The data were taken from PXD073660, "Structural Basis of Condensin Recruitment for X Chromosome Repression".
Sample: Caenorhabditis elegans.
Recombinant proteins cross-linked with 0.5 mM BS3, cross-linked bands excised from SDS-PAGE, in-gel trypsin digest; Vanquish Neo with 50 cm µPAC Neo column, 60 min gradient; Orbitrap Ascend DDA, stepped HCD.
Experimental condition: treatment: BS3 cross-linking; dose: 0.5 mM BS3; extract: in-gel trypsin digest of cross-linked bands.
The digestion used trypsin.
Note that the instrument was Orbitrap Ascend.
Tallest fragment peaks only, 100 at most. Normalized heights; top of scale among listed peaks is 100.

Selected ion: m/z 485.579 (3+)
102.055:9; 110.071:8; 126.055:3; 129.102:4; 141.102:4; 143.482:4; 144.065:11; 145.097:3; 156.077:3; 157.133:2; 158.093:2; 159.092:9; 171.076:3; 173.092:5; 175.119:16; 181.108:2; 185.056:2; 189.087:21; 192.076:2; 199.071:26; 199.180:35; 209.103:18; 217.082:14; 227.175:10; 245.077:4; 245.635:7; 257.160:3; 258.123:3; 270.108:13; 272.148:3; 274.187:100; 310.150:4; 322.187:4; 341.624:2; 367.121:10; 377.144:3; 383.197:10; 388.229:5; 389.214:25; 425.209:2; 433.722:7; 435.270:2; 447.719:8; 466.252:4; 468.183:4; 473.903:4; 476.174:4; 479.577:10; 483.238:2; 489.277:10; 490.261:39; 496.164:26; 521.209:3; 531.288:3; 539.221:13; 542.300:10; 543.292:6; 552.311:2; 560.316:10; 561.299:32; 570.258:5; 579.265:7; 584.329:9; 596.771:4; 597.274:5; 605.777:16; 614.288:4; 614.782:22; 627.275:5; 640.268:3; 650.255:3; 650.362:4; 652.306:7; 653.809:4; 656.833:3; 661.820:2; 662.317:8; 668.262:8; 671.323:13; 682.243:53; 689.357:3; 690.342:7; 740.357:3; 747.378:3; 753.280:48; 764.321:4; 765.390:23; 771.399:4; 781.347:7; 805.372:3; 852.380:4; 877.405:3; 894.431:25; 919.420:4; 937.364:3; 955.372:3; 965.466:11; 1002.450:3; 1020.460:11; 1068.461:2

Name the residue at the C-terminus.
R = arginine.

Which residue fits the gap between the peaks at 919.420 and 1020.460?
The gap is 101.040, which matches threonine (T), residue mass 101.048.

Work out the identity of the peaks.
y1 +R (175.119), y2 +V (274.187), y3 +N[Deamidated] (389.214), y4 +T (490.261), y4^2+ (245.635), y5 +A (561.299), y6 +E (690.342), y7 +D (805.372), y8 +N (919.420), y9 +T (1020.460), y10^2+ +H (579.265), y11^2+ +A (614.782), y12^2+ +L (671.323), b2 +LL (227.175), b4 +AH (435.270), b6 +TN (650.362), b7 +D (765.390), b7^2+ (383.197), b8 +E (894.431), b8^2+ (447.719), b9 +A (965.466), b9^2+ (483.238), y1-NH3 (158.093), y2-NH3 (257.160), y5-H2O (543.292), y5-H2O^2+ (272.148), y9-H2O (1002.450), y10-H2O^2+ (570.258), y11-H2O^2+ (605.777), y12-H2O^2+ (662.317), b7-H2O (747.378), b8-NH3 (877.405), a2 (199.180), p-H2O^3+ (479.577), int(AT-CO) (145.097), int(AT) (173.092), int(AH-CO) (181.108), int(TN[Deamidated]-CO) (189.087), int(TN[Deamidated]-H2O) (199.071), int(AH) (209.103), int(TN[Deamidated]) (217.082), int(DE) (245.077), int(AHT) (310.150), int(LAH) (322.187), int(HTND) (468.183), imm(E) (102.055), imm(H) (110.071)

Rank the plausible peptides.
1. LLAHTNDEATN[Deamidated]VR | confident

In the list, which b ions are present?
b2, b4, b6, b7, b8 and b9.

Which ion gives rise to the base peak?
At m/z 274.187 the ion is y2, which denotes the last 2 residues (VR), charge 1+.